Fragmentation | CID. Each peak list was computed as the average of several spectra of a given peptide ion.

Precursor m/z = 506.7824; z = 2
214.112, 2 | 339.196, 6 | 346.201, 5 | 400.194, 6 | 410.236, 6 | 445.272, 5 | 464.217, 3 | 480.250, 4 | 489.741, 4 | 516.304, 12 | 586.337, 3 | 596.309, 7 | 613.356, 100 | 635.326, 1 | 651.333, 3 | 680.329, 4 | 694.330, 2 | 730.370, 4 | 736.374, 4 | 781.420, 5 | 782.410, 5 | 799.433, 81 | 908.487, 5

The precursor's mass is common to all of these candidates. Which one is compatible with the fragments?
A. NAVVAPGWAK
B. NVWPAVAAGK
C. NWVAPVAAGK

It's B: NVWPAVAAGK.

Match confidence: very strong, 99%
Fragment ions:
mz,ion
214.112,b(2)+
339.196,int(PAVA)
346.201,y(4)+
400.194,b(3)+
410.236,int(PAVAA)
445.272,y(5)+
516.304,y(6)+
613.356,y(7)+
782.410,y(8)-NH3+
799.433,y(8)+